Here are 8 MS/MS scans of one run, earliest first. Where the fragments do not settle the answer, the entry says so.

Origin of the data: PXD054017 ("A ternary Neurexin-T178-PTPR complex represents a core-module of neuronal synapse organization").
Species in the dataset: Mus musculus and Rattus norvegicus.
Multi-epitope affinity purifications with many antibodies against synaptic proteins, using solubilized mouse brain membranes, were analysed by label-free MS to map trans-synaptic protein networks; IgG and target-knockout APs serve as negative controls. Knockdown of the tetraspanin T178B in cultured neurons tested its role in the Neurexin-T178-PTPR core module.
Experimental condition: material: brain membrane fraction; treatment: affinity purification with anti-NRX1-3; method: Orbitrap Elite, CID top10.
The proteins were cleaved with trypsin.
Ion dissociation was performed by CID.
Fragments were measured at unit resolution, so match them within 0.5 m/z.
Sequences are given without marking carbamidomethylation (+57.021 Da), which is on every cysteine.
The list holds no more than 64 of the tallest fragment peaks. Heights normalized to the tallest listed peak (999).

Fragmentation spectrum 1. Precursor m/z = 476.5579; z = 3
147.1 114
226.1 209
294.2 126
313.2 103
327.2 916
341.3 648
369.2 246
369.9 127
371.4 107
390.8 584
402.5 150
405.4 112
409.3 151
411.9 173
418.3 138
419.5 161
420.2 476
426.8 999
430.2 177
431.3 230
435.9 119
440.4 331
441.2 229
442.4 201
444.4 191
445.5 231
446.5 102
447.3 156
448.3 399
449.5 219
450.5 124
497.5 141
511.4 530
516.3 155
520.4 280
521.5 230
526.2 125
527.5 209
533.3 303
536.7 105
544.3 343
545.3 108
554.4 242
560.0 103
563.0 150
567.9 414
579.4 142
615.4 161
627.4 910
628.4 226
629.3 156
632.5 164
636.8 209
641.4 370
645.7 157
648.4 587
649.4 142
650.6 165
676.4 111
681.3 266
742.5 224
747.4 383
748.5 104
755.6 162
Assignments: 147.1 y1 | 533.3 y5 | 648.4 y6 | 747.4 y7 | 544.3 b4 | 681.3 b5 | 341.3 b5 2+ | 390.8 b6 2+ | 448.3 b7 2+ | 520.4 b9 2+ | 641.4 b11 2+ | 526.2 b4-H2O | 511.4 b9-H2O 2+ | 567.9 b10-H2O 2+ | 516.3 y5-NH3 or a4 | 545.3 b4 isotope | 649.4 y6 isotope | 748.5 y7 isotope
Peptide candidates:
  HS(+27.99)QYHVDGSLEK (70%)
  (+27.99)-HSQYHVDGSLEK (15%)
Too few site-determining ions to place the modification firmly.
Species: Mus musculus

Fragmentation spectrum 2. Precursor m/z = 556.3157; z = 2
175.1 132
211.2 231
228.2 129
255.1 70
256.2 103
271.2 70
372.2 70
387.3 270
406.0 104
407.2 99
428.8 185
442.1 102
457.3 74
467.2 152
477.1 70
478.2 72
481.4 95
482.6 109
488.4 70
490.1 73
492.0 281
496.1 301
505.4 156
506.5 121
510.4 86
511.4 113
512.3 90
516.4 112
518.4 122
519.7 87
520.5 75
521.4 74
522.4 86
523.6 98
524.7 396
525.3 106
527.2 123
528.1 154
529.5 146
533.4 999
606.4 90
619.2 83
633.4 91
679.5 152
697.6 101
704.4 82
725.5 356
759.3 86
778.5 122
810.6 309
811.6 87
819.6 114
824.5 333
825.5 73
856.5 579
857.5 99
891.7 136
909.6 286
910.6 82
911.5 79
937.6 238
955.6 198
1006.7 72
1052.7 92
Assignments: 175.1 y1 | 387.3 y3 | 516.4 y4 | 759.3 y7 | 856.5 y8 | 428.8 y8 2+ | 955.6 y9 | 478.2 y9 2+ | 256.2 b2 | 481.4 b5 | 725.5 b7 | 824.5 b8 | 937.6 b9 | 271.2 y2-NH3 | 228.2 a2 | 909.6 a9 | 825.5 b8 isotope | 857.5 y8 isotope
Peptide candidates:
  RVPGAS(+27.99)EVIR (85%)
Chemical formula: C47H82N16O15 | Cleavages seen: 8 of 9

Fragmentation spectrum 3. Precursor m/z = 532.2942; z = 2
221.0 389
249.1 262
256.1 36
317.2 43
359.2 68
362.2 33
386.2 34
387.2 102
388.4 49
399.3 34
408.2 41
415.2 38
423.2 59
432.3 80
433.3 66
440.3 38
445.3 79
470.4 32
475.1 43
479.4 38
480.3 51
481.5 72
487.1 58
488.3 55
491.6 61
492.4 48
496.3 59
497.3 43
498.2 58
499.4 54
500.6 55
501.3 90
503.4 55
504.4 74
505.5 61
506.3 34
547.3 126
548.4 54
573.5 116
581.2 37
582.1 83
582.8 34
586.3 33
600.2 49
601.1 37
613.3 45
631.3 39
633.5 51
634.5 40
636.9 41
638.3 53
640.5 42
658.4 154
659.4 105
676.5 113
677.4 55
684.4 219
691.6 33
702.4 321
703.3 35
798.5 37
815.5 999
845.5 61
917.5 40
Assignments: 317.2 y3 | 445.3 y4 | 573.5 y5 | 702.4 y6 | 815.5 y7 | 249.1 b2 | 362.2 b3 | 917.5 b8 | 684.4 y6-H2O | 798.5 y7-NH3 | 221.0 a2 | 703.3 y6 isotope
Peptide candidates:
  TFIT(+27.99)QQGIK (90%)
Chemical formula: C48H78N12O15 | Cleavages seen: 6 of 8 | Species: Mus musculus

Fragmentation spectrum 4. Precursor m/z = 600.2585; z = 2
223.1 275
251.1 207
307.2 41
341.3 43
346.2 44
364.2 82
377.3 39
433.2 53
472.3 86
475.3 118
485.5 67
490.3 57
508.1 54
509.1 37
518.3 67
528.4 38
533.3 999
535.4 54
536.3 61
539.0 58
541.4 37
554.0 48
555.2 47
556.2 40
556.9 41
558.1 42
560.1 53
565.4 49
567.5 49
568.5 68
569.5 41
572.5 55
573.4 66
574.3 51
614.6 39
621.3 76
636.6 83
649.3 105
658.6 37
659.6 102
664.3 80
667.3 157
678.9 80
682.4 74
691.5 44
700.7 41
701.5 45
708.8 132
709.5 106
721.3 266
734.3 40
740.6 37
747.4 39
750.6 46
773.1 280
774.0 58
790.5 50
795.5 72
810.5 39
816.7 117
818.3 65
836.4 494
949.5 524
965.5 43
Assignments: 307.2 y2 | 533.3 y4 | 664.3 y5 | 721.3 y6 | 836.4 y7 | 949.5 y8 | 475.3 y8 2+ | 251.1 b2 | 364.2 b3 | 536.3 b5 | 667.3 b6 | 818.3 y7-H2O | 346.2 b3-H2O | 518.3 b5-H2O | 649.3 b6-H2O | 223.1 a2
Peptide candidates:
  SYLS(+27.99)GMPECK (90%)
Chemical formula: C50H78N12O18S2 | Cleavages seen: 6 of 9

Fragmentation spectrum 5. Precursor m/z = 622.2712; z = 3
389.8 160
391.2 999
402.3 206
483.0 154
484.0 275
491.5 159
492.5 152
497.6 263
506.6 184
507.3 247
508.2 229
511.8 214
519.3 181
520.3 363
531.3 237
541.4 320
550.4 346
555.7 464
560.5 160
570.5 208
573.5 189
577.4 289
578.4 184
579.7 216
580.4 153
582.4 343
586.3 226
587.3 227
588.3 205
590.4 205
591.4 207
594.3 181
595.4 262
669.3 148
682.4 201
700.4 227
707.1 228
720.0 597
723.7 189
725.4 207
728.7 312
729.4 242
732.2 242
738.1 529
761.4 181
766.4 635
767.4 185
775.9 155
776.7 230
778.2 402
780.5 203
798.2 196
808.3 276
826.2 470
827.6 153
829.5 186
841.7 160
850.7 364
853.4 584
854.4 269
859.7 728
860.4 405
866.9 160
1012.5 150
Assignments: no ion series assigned
Peptide candidates: no confident match

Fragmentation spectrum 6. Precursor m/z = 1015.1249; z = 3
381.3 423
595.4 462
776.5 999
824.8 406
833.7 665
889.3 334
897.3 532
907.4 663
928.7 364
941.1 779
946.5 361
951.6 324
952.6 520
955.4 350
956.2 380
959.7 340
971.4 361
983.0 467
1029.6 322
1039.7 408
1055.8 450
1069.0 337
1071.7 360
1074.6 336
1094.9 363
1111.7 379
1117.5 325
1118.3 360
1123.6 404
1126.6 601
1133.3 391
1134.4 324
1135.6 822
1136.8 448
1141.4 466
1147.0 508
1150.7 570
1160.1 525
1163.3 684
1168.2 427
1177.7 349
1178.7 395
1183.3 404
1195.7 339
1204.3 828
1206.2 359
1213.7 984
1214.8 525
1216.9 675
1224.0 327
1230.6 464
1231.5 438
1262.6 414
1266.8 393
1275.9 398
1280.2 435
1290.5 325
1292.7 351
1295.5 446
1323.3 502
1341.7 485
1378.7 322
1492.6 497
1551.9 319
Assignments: 381.3 y3 | 595.4 y5 | 952.6 y8 | 1039.7 y9 | 1126.6 y10 | 1213.7 y11 | 1341.7 y12 | 1551.9 y14 | 776.5 y14 2+ | 833.7 y15 2+ | 1069.0 y19 2+ | 1150.7 y20 2+ | 1230.6 y21 2+ | 907.4 b7 | 1378.7 b11 | 1492.6 b12 | 959.7 b16 2+ | 1275.9 b22 2+ | 1117.5 b9-H2O | 1214.8 y11 isotope
Peptide candidates:
  GSEYFCYDLS(+27.99)QNPIQSSSDEITLSFK (85%)
Chemical formula: C133H195N31O49S | Cleavages seen: 13 of 25

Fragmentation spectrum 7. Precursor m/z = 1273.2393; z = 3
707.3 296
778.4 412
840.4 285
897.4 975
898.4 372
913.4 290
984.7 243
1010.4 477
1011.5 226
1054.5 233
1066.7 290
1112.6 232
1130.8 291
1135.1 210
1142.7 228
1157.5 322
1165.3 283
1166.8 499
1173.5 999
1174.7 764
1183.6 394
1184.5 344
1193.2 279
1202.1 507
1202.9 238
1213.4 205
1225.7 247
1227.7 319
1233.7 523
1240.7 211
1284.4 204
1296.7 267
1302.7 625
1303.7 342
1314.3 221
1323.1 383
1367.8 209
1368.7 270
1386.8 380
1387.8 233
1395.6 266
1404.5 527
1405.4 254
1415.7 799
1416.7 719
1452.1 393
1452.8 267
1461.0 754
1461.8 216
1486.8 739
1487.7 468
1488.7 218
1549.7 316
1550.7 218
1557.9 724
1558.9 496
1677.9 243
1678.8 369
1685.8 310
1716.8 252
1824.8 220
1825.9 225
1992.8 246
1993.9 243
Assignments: 840.4 y7 | 897.4 y8 | 1010.4 y9 | 1173.5 y10 | 1302.7 y11 | 1415.7 y12 | 1486.8 y13 | 1557.9 y14 | 1685.8 y15 | 1992.8 y17 | 1678.8 b14 | 1166.8 b19 2+ | 1202.1 b20 2+ | 1323.1 b22 2+ | 1404.5 b23 2+ | 1461.0 b24 2+ | 1240.7 b11-H2O | 984.7 b16-H2O 2+ | 1193.2 b20-H2O 2+ | 1314.3 b22-H2O 2+ | 913.4 b8 or b15 2+ | 898.4 y8 isotope | 1011.5 y9 isotope | 1174.7 y10 isotope | 1303.7 y11 isotope | 1416.7 y12 isotope | 1487.7 y13 isotope | 1558.9 y14 isotope | 1993.9 y17 isotope
Peptide candidates:
  TQR(+0.98)PAMVQTEDEYQFCFQAALEYLGSFDHYAT (65%)
  TQRPAMVQTEDEYQ(+0.98)FCFQAALEYLGSFDHYAT (10%)
Too few site-determining ions to place the modification firmly.

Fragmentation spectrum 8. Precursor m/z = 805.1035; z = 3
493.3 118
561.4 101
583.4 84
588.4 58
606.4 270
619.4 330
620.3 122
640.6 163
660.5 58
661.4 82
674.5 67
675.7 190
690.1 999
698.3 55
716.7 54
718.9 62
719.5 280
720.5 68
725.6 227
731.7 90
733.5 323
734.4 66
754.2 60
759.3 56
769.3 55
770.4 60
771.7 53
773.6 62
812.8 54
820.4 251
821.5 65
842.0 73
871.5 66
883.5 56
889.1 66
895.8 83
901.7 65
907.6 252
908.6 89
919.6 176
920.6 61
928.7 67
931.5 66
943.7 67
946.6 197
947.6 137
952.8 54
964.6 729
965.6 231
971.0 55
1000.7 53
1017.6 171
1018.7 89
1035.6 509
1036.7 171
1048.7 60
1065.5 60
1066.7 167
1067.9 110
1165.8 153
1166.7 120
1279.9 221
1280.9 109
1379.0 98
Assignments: 619.4 y5 | 733.5 y6 | 820.4 y7 | 907.6 y8 | 964.6 y9 | 1035.6 y10 | 674.5 y13 2+ | 493.3 b6 | 606.4 b7 | 719.5 b8 | 919.6 b10 | 1066.7 b11 | 1165.8 b12 | 583.4 b12 2+ | 1279.9 b13 | 640.6 b13 2+ | 1379.0 b14 | 690.1 b14 2+ | 725.6 b15 2+ | 754.2 b16 2+ | 1017.6 y10-H2O | 588.4 b7-H2O | 1048.7 b11-H2O | 889.1 b19-H2O 2+ | 946.6 b20 2+ or y9-H2O | 620.3 y5 isotope | 720.5 b8 isotope | 734.4 y6 isotope | 821.5 y7 isotope | 908.6 y8 isotope | 920.6 b10 isotope | 965.6 y9 isotope | 1018.7 y10-H2O isotope | 1036.7 y10 isotope | 1166.7 b12 isotope | 1280.9 b13 isotope
Peptide candidates:
  GPN(-17.03)GLAILSLFVNVAGSSNPFLSR (65%)